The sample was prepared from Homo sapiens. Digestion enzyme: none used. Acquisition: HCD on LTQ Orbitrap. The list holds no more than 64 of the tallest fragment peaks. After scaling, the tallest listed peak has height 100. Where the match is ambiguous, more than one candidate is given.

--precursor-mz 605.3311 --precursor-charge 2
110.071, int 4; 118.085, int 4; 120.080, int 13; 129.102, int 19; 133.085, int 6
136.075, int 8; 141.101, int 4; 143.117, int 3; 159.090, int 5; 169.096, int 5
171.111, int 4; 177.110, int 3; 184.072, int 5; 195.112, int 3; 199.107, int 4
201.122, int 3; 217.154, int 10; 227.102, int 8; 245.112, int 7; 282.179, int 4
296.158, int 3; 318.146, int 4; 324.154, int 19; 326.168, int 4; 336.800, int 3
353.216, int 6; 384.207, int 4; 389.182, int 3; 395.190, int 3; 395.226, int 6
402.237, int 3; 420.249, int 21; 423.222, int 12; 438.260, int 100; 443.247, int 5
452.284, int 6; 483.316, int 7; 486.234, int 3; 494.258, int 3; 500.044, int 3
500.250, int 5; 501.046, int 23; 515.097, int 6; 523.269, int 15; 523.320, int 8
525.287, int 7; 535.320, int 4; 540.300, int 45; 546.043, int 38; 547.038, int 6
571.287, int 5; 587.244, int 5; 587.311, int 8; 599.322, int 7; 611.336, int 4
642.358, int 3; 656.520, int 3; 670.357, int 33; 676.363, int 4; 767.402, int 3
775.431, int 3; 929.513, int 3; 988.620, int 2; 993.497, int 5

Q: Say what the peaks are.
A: y1+ +V 118.085, y2+ +V 217.154, y4+ +PE 443.247, y5+ +P 540.300, y6+ +A 611.336, b2+ +VA 171.111, b3+ +M(ox) 318.146, b5+ +PA 486.234, b6+ +L 599.322, b7+ +A 670.357, b8+ +P 767.402, b10+ +PE 993.497, b6-CH4SO+ 535.320, a2+ 143.117, a7+ 642.358, int(PAL) 282.179, int(PPE) 324.154, int(PEV) 326.168, int(PALA) 353.216, int(APPE) 395.190, int(PPEV) 423.222

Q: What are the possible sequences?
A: VAM(ox)PALAPPEVV
P(correct): 0.99

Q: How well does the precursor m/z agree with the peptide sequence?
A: The error is +0.1 ppm, given a calculated m/z of 605.3310.

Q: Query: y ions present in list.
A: y1, y2, y4, y5 and y6.